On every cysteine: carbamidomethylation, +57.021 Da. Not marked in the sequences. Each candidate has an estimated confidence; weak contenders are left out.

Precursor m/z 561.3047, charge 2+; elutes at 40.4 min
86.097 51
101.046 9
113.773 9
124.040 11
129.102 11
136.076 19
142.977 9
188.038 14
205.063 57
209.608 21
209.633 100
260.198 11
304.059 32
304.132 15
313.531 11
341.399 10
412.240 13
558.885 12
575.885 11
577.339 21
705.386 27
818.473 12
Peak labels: {"86.097": "imm L/I", "129.102": "y1-H2O", "136.076": "imm Y", "205.063": "b2", "260.198": "y2", "304.132": "b3", "577.339": "y5", "705.386": "y7", "818.473": "y8"}
Likeliest peptide: GM[+15.9949]VLGAPGYLK
Chance of being right: 99%
Modifications: oxidation on M2 | Chemical formula: C51H84N12O14S | Calculated monoisotopic mass: 1120.5951 Da | Precursor error: -0.2 ppm | Intensity explained: 46% | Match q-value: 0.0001 | Protein match: Elongation factor Tu (TGME49_262380, A0A125YJ84) | Location: 446-456 | Stretches of unproven order: G1-M2, G5-A6, P7-Y9, L10-K11

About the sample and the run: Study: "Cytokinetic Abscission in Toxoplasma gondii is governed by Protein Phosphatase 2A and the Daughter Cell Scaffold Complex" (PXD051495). Organism of origin: Toxoplasma gondii. Protease: trypsin. The mass spectrometer was Q Exactive HF.